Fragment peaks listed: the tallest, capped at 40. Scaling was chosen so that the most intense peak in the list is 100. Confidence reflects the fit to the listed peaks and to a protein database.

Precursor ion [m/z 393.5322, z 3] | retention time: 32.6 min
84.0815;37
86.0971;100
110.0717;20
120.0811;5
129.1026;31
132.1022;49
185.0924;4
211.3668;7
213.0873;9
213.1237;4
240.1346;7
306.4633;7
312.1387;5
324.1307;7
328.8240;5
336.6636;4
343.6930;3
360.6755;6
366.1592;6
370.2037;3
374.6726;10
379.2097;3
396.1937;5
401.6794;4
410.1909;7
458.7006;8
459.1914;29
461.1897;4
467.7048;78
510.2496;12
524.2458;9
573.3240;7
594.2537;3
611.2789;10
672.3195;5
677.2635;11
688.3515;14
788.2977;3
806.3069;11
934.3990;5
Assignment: KESEHHADLL [99%]
Mods: none
Elemental formula: C50H79N15O18
Precursor mass error: +1.7 ppm
Explained intensity: 71%
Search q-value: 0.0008
Species: Homo sapiens
Measured neutral mass: 1177.575 Da
Residues whose order the peaks leave open: K1-H5
Fragment annotation:
84.0815;37 (imm. K-NH3)
86.0971;100 (imm. L/I)
110.0717;20 (imm. H)
120.0811;5 (?)
129.1026;31 (?)
132.1022;49 (y(1))
185.0924;4 (?)
211.3668;7 (?)
213.0873;9 (?)
213.1237;4 (?)
240.1346;7 (b(2)-H2O)
306.4633;7 (?)
312.1387;5 (?)
324.1307;7 (int(HAD))
328.8240;5 (?)
336.6636;4 (?)
343.6930;3 (?)
360.6755;6 (?)
366.1592;6 (b(6)-NH3 2+)
370.2037;3 (?)
374.6726;10 (b(6) 2+)
379.2097;3 (?)
396.1937;5 (?)
401.6794;4 (b(7)-NH3 2+)
410.1909;7 (b(7) 2+)
458.7006;8 (b(8)-H2O 2+)
459.1914;29 (b(8)-NH3 2+)
461.1897;4 (int(HHAD))
467.7048;78 (b(8) 2+)
510.2496;12 (?)
524.2458;9 (b(9) 2+)
573.3240;7 (?)
594.2537;3 (b(5)-NH3)
611.2789;10 (b(5))
672.3195;5 (?)
677.2635;11 (?)
688.3515;14 (?)
788.2977;3 (?)
806.3069;11 (?)
934.3990;5 (b(8))

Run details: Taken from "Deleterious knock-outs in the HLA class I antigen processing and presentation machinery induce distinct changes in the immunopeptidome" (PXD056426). Taxonomy: Homo sapiens. Conditions of this sample: strain: HAP1; material: cultured cells; extract: HLA class I immunopeptides (W6/32 immunoprecipitation). Digestion: none; peptides measured without protease treatment. MS instrument: Q Exactive HF | fragmentation: HCD.